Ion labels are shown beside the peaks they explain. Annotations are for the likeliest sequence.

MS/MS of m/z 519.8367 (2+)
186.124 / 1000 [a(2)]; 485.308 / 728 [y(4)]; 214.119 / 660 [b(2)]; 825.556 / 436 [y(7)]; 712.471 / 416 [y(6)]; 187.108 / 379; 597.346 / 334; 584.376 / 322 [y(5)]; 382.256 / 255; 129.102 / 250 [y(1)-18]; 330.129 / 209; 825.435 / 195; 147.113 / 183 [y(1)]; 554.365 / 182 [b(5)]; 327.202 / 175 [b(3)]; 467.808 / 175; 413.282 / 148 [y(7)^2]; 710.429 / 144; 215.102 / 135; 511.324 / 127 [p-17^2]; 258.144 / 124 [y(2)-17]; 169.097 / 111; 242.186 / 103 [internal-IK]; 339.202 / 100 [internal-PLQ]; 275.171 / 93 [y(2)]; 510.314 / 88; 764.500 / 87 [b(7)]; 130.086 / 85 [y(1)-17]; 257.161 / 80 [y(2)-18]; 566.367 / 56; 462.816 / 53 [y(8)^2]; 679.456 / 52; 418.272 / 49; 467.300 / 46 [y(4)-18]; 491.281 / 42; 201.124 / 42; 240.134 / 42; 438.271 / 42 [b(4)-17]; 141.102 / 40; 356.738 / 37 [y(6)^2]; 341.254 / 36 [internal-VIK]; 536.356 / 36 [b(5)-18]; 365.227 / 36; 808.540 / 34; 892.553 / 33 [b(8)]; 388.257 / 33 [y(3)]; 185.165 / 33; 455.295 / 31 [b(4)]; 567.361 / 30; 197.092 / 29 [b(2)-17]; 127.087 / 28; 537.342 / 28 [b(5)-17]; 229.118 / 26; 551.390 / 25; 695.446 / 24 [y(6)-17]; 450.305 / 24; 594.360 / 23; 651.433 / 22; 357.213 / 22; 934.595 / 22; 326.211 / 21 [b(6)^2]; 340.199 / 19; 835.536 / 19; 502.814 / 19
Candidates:
#1 NVIKVPLQK	0.99
PTMs: none; Share of listed intensity explained: 68%; Bonds covered: 8 of 8; Precursor neutral mass: 1037.659 Da

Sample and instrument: The sample: run type: standard. Peptide fragmentation: HCD. Material: synthetic peptides.